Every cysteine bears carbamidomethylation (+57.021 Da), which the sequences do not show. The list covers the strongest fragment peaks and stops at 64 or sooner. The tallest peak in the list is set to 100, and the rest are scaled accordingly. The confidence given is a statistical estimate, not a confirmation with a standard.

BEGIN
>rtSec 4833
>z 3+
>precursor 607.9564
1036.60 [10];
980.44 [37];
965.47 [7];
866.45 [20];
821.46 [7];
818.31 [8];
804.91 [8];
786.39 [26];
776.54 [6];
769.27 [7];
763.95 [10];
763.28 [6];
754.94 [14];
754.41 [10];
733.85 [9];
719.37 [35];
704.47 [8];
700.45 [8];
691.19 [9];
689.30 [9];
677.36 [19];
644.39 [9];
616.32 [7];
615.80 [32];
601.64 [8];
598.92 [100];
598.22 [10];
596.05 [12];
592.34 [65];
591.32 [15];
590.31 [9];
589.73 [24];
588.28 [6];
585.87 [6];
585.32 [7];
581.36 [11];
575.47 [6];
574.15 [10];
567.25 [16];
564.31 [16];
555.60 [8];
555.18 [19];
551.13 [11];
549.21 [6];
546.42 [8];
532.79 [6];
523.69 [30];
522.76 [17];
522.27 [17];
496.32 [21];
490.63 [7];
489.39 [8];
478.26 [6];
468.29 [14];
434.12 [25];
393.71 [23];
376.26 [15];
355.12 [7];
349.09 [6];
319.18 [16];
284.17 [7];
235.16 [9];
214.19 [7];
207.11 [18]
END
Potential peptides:
- LSDYLPSPYPNEEAAR | 90%
Modifications: none | Molecular formula: C81H120N20O28 | Theoretical neutral mass: 1820.8581 Da | Mass error: -5.9 ppm | Intensity explained: 26% | Cleavages seen: 4 of 15 | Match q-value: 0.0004 | Precursor neutral mass: 1820.847 Da | Order not fixed by the main ion series: L1-L5, P6-S7, P8-Y9, P10-N11, E12-R16
Annotation:
y7^2: 393.71
y9^2: 523.69
a5: 564.31
y10^2 or b10^2: 567.25
y5: 575.47
b5: 592.34
y11^2: 615.80
y6 or b6: 689.30
y7-NH3: 769.27
b7: 776.54
y7: 786.39
b9: 1036.60

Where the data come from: In terms of species, the sample is from Prymnesium parvum. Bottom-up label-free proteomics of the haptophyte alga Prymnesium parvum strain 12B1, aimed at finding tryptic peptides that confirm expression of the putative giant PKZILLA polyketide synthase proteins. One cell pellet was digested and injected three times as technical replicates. The sample: strain: 12B1; material: lyophilized cell pellet; extract: tryptic peptides (urea/SDS lysate). Protease for the digest: trypsin. The spectra come from Orbitrap Fusion, and fragmentation was by CID. Fragment tolerance: 0.5 m/z.